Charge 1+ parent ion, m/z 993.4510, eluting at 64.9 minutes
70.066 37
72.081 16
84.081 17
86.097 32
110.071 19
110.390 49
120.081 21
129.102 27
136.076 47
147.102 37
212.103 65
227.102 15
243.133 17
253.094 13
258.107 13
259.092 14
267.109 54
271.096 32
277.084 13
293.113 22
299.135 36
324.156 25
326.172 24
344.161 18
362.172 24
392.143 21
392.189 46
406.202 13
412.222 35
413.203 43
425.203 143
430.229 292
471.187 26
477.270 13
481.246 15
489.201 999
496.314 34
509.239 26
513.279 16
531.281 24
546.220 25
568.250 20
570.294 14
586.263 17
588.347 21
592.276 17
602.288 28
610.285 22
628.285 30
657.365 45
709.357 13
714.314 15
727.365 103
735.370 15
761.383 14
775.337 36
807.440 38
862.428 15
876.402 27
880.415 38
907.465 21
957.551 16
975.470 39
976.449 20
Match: EEFGTPNSL (99%)
Elemental formula: C43H64N10O17; Mass error: -1.4 ppm; Matched intensity: 19%; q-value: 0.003; Species: Homo sapiens; Observed mass: 992.444 Da; Order not fixed by the main ion series: F3-G4, P6-N7, S8-L9
Ion assignments:
imm P: 70.066
imm L/I: 86.097
imm F: 120.081
b2: 259.092
y4-H2O: 412.222
y4-NH3: 413.203
y4: 430.229
y5: 531.281
b5-H2O: 546.220
y6-H2O: 570.294
y7: 735.370
b7: 775.337

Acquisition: Sample origin: Homo sapiens. Sample conditions: strain: HMy2.C1R transfected with HLA-B*40:02; material: B lymphoblastoid cells; extract: HLA class I-bound peptides (W6/32 immunoaffinity, acid elution). No digest: the peptides were measured without adding a protease. Instrument and fragmentation method: Q Exactive, HCD.